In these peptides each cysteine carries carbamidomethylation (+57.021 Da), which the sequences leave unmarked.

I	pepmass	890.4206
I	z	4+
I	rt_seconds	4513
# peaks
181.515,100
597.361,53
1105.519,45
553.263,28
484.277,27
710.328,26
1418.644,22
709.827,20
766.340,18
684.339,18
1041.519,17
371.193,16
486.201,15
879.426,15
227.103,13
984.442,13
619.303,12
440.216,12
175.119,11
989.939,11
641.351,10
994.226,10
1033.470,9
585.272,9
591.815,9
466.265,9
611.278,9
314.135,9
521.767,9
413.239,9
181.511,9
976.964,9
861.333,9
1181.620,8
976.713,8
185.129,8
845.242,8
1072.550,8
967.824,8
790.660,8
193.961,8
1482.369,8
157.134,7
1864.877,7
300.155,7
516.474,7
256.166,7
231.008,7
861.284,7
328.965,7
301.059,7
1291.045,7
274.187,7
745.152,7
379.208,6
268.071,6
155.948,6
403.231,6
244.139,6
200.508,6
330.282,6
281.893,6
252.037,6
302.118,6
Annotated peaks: y1 175.119, y2 274.187, y3 403.231, y5 619.303, y6 766.340, y7 879.426, y7(2+) 440.216, y9 1105.519, y9(2+) 553.263, y12 1418.644, y12(2+) 709.827, y17(2+) 989.939, b2 185.129, b3 256.166, b4 371.193, b5 484.277, b6 597.361, b11 1181.620, y9-CH4SO 1041.519, b5-H2O 466.265, a2 157.134, int. PE 227.103, int. LAD 300.155, int. DPT 314.135, int. LADL 413.239, int. PEMQ 486.201, int. PEMQV 585.272, int. PEMQVV 684.339, y12(2+) isotope 710.328
Top hit: ALADLLPEMQVVANDPFNSDPTDPELM[Oxidation]SEEVR
ID confidence: 90%
Mods: oxidation on M27
Formula: C152H240N38O56S2
Calculated monoisotopic mass: 3557.6542 Da
Bonds covered: 15 of 31
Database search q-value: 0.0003
Measured neutral mass: 3557.653 Da

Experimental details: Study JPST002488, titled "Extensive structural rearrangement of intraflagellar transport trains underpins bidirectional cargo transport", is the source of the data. Taxon: Chlamydomonas reinhardtii. Conditions of this sample: strain: CC-4422 (dhc1b-3, mt+); genotype: dhc1b-3 temperature-sensitive dynein-2 heavy chain mutant; material: cilia; treatment: 34 °C for 10 hours, in situ DSSO cross-linking; medium: Tris-acetate-phosphate (TAP); extract: DSSO cross-linked peptides, size exclusion chromatography fraction; fraction: SEC B2. Proteins were proteolysed with trypsin. For these measurements the instrument was Orbitrap Eclipse.